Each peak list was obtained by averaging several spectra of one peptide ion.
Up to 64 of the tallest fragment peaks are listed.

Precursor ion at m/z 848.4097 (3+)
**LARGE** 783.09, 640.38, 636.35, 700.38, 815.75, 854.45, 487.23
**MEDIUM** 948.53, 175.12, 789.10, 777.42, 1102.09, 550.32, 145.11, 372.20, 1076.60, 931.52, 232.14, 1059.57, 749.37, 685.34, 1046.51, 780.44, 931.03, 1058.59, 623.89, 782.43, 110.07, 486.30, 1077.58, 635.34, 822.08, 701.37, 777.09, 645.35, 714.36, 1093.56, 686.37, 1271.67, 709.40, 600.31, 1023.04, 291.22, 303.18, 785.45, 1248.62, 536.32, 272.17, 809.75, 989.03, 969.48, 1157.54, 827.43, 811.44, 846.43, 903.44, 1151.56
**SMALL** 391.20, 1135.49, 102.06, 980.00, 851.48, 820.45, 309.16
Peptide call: (+144.10)-SAS(+79.97)DINLK(+144.10)GDQPAAS(+79.97)PGPTLR (confidence 98%)
Modifications: an iTRAQ 4-plex tag on the N-terminus, phosphorylation on S3, an iTRAQ 4-plex tag on K8 and phosphorylation on S15
Molecular formula: C96[13C]6H173N29[15N]2O40P2
Share of listed intensity explained: 60%
Cleavages seen: 9 of 20
Stretches of unproven order: S3-D4, I5-D10, P12-S15, P18-L20
Annotated peaks:
ion	m/z
whole tag	145.11
y1	175.12
b1	232.14
y5²⁺	272.17
b2	303.18
b3-H3PO4	372.20
y4	486.30
b4-H3PO4	487.23
b8-H3PO4²⁺	550.32
b5-H3PO4	600.31
b10-H3PO4²⁺	636.35
y6	640.38
b10²⁺	685.34
b11-H3PO4²⁺	700.38
y7-H3PO4	709.40
b6-H3PO4	714.36
b11²⁺	749.37
y8-H3PO4	780.44
precursor-H3PO4³⁺	815.75
b7-H3PO4	827.43
y9-H3PO4	851.48
b15-H3PO4²⁺	903.44
y17-H3PO4²⁺	931.03
y17-H3PO4²⁺ M+1	931.52
y10-H3PO4	948.53
y17²⁺	980.00
y10	1046.51
y11-H3PO4	1076.60
y11-NH3	1157.54
y13-H3PO4	1248.62
b10-H3PO4	1271.67

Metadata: The analysed material came from Mus musculus. Ions fragmented via HCD.